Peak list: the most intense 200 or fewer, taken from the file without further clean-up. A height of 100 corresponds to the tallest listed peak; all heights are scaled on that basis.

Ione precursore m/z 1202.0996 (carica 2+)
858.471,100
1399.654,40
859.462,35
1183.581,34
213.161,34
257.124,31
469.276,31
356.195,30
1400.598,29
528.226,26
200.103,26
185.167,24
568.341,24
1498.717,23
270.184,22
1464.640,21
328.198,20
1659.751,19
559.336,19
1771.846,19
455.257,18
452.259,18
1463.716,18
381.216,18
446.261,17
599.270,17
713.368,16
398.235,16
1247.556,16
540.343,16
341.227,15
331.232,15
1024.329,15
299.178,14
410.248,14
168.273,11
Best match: LVAQGVIC[+57.0215]VSEGANM[+15.9949]PSDLDAIK, fairly high, 90%
Elemental formula: C101H171N27O36S2 | Precursor mass error: +1.0 ppm | Intensity explained: 45% | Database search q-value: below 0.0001 | Protein's organism: Streptococcus pneumoniae
Annotation: 185.17 (a_2), 213.16 (b_2), 257.12 (AQG internal), 331.23 (y_3), 356.20 (VAQG internal), 446.26 (y_4), 469.28 (b_5), 528.23 (PSDLD internal), 559.34 (y_5), 568.34 (b_6), 599.27 (PSDLDA internal), 858.47 (y_8), 1771.85 (y_17-CH4SO)

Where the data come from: Species listed for the study: Streptococcus pneumoniae TIGR4 and Streptococcus pneumoniae D39. Sample details: strain: TIGR4; genotype: wild type; material: cell lysate; extract: size-exclusion fractions 4-5, >10 kDa, SDS-PAGE band. The protease used was trypsin. The mass spectrometer used for acquisition was Q Exactive HF.